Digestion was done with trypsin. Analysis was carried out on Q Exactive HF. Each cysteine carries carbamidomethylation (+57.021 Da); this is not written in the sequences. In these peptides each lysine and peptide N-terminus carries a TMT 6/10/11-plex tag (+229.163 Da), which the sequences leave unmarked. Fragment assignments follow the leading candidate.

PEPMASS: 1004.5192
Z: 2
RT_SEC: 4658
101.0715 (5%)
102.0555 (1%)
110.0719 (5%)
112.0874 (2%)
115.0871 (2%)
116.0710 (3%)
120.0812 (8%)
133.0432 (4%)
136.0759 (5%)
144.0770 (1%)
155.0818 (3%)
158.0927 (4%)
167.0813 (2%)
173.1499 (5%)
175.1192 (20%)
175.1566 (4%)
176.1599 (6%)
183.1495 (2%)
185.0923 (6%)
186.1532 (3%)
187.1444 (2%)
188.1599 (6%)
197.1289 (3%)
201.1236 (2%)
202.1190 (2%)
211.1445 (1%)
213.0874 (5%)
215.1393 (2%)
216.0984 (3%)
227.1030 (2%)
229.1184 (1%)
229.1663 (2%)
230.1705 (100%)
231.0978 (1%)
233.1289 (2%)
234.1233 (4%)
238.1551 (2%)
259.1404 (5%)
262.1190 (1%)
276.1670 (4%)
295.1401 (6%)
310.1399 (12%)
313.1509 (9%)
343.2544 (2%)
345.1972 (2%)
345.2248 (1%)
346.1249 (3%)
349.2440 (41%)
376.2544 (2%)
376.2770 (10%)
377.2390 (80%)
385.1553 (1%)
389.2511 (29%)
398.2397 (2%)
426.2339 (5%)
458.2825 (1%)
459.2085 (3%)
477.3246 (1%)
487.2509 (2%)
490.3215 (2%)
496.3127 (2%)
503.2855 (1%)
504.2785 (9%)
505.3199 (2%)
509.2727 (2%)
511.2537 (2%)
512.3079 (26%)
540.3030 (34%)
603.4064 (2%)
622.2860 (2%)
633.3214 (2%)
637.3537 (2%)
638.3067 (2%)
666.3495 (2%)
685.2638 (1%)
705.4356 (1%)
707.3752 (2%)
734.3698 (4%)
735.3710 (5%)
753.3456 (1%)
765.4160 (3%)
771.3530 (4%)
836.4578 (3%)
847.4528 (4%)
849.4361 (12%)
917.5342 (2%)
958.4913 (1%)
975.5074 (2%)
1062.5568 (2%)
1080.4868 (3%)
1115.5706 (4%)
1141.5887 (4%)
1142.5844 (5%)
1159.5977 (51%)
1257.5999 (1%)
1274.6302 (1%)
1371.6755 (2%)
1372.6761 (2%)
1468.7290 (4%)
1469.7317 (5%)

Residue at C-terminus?
Arginine (R)

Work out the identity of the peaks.
175.12 is y1 +R; 276.17 is y2 +T; 389.25 is y3 +I; 504.28 is y4 +D; 633.32 is y5 +E; 734.37 is y6 +T; 847.45 is y7 +L; 975.51 is y8 +Q; 1159.60 is y10 +PS; 1274.63 is y11 +D; 1371.68 is y12 +P; 1468.73 is y13 +P; 377.24 is b1 +F; 540.30 is b2 +Y; 637.35 is b3 +P; 849.44 is b5 +PD; 158.09 is y1-17; 259.14 is y2-17; 487.25 is y4-17; 958.49 is y8-17; 1141.59 is y10-18; 1257.60 is y11-17; 349.24 is a1; 512.31 is a2; 167.08 is internal-PS-18; 185.09 is internal-PS; 187.14 is internal-LT-28; 197.13 is internal-LT-18; 201.12 is internal-DI-28; 213.09 is internal-PD; 215.14 is internal-LT; 216.10 is internal-SQ; 229.12 is internal-DI; 231.10 is internal-TE; 295.14 is internal-PSQ-18; 310.14 is internal-PPD; 313.15 is internal-PSQ; 346.12 is internal-TED; 426.23 is internal-PSQL; 459.21 is internal-LTED; 622.29 is internal-PPDPSQ; 101.07 is immonium Q; 102.06 is immonium E; 112.09 is immonium R-17; 120.08 is immonium F; 136.08 is immonium Y; 230.17 is cleaved tag; 1142.58 is y10-18+i; 1372.68 is y12+i; 1469.73 is y13+i

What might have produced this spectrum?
{"FYPPDPSQLTEDITR": "confident"}

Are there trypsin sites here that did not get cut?
The peptide contains none.

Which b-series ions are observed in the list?
b1, b2, b3 and b5.

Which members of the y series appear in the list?
y1, y2, y3, y4, y5, y6, y7, y8, y10, y11, y12 and y13.